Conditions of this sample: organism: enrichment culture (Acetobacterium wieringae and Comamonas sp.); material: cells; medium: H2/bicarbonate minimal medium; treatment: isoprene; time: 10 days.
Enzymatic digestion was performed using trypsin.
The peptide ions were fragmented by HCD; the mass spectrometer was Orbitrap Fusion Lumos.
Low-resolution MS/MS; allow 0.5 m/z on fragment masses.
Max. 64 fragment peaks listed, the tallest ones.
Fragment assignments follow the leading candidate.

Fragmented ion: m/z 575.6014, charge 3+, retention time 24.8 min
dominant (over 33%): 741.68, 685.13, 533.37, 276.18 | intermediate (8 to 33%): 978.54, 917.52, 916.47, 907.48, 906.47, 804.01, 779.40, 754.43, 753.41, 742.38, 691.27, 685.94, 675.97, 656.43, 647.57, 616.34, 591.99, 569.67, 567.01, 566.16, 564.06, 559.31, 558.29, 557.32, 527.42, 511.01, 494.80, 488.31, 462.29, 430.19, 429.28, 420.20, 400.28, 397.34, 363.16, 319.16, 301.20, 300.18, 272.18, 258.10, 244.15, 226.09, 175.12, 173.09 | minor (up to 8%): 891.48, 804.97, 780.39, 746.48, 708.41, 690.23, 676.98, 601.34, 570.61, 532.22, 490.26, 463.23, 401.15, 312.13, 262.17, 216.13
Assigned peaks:
y1 +R	175.12
y4 +EAL	488.31
y5 +Q	616.34
y6 +H	753.41
y7 +Y	916.47
y8^2 +H	527.42
y9^2 +E	591.99
y10^2 +E	656.43
y11^2 +G	685.13
y12^2 +L	741.68
b2 +EN	244.15
b2-H2O	226.09
a2	216.13
precursor-H2O^3	569.67
y6+i	754.43
y7+i	917.52
Sequence: ENLGEEHYHQEALR
Est. probability: 0.90
Modified residues: none | Molecular formula: C73H109N23O26 | Calculated mass: 1723.7914 Da | Error: -5.2 ppm | Explained intensity: 36% | Cleavages seen: 10 of 13 | Measured neutral mass: 1723.782 Da